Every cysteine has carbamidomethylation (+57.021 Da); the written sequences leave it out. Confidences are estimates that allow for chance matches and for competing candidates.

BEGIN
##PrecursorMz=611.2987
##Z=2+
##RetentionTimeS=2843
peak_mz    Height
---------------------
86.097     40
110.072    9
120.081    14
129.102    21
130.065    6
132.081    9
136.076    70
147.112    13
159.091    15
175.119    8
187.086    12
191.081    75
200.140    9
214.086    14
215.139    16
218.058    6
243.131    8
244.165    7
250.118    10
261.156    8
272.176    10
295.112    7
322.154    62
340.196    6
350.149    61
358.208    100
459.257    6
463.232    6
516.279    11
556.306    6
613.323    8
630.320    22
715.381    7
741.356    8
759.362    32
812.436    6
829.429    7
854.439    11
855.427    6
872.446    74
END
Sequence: YWLENGTPGGK
How sure: 0.99
Calculated mass: 1220.5826 Da
Precursor mass error: +0.2 ppm
Intensity explained: 69%
Bonds covered: 8 of 10
Taxon: Nasonia vitripennis
Precursor neutral mass: 1220.583 Da
Order not fixed by the main ion series: Y1-W2
Explained peaks:
147.112 → y1
261.156 → y3
358.208 → y4
459.257 → y5
516.279 → y6
630.320 → y7
759.362 → y8
872.446 → y9
350.149 → b2
463.232 → b3
129.102 → y1-H2O
340.196 → y4-H2O
741.356 → y8-H2O
854.439 → y9-H2O
855.427 → y9-NH3
322.154 → a2
86.097 → Imm-L/I
136.076 → Imm-Y
159.091 → Imm-W

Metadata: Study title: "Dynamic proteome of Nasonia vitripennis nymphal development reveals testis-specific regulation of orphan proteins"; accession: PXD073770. Sample species: Nasonia vitripennis. Enzyme: trypsin. Instrument used: Q Exactive HF.